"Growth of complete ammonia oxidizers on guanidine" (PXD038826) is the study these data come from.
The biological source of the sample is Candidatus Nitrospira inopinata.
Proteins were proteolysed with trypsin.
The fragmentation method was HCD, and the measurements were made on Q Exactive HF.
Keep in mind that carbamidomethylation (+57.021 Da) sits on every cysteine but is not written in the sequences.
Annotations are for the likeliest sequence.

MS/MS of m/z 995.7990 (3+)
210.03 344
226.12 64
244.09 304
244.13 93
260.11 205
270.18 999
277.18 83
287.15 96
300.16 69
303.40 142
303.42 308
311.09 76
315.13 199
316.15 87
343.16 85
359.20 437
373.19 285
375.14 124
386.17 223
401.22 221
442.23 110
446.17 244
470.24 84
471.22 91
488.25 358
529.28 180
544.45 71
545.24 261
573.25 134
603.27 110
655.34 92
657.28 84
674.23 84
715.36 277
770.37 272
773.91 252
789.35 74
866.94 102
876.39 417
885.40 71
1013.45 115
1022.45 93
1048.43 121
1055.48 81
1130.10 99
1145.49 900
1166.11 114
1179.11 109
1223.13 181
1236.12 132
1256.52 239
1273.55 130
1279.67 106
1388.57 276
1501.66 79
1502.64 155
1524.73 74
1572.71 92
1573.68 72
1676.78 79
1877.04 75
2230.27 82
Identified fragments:
226.12 int QP
244.09 int DQ
260.11 int MQ
270.18 b2
300.16 int ALD
343.16 int PSTG
359.20 y3
373.19 int LMQ
401.22 b3
446.17 int GDSW
470.24 y4-H2O
471.22 y4-NH3
488.25 y4
529.28 b4
573.25 y10(2+)
603.27 y5
715.36 b5
789.35 y6
876.39 y7
1013.45 y19-NH3(2+)
1048.43 y9
1145.49 y10
1256.52 y11-NH3
1273.55 y11
1388.57 y12
1501.66 y13
1572.71 y14
Possible peptides:
  [Carbamyl]-LLMQWIDPSTGQALDQPGDSWDEPSR, good, 90%
Elemental formula: C129H193N35O45S
Calculated mass: 2984.3611 Da
Bond coverage: 15 of 25
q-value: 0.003
Protein: Metal-dependent carboxypeptidase (NITINOP_1893, A0A0S4KQY7)
Order taken from the database: L1-L2, I6-Q12, G18-D19, P24-R26